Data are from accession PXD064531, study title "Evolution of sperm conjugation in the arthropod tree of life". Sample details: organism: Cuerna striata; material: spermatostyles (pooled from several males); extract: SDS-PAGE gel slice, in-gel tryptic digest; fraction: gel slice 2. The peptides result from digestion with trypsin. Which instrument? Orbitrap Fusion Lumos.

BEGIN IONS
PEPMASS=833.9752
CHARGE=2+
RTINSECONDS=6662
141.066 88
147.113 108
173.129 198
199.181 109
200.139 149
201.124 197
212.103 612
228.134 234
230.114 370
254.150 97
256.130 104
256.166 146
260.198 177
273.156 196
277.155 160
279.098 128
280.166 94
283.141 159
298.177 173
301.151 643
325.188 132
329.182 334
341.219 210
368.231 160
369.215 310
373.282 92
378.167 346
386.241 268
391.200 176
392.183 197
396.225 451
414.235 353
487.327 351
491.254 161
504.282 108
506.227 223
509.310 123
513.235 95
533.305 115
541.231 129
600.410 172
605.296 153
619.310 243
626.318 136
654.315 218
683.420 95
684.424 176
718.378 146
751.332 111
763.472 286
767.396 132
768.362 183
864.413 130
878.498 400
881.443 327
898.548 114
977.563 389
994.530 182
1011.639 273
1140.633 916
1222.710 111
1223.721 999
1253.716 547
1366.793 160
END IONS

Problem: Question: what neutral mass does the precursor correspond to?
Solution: Using (m/z − 1.00728) × 2, the mass is 1665.936 Da.

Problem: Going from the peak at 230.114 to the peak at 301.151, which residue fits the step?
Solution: The gap is 71.037, which matches alanine (A), residue mass 71.037.

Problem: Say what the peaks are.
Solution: 147.113 -> y1, 260.198 -> y2, 373.282 -> y3, 487.327 -> y4, 600.410 -> y5, 763.472 -> y6, 878.498 -> y7, 977.563 -> y8, 1140.633 -> y9, 1253.716 -> y10, 1366.793 -> y11, 230.114 -> b3, 301.151 -> b4, 414.235 -> b5, 141.066 -> b2-H2O, 212.103 -> b3-H2O, 283.141 -> b4-H2O, 396.225 -> b5-H2O, 509.310 -> b6-H2O, 273.156 -> a4, 386.241 -> a5, 200.139 -> int. LN-CO, 228.134 -> int. LN, 256.166 -> int. AAL, 277.155 -> int. IY, 279.098 -> int. DY, 341.219 -> int. LNI, 378.167 -> int. YVD, 391.200 -> int. YLN, 392.183 -> int. DYL, 491.254 -> int. IYVD, 504.282 -> int. YLNI, 506.227 -> int. DYLN, 541.231 -> int. YVDY

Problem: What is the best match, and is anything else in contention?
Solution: GTAALIYVDYLNIIK
Probability correct: 0.99

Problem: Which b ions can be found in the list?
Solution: b3, b4 and b5.

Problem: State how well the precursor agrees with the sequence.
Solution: The m/z should be 833.9744 in theory, so the error is +1.0 ppm.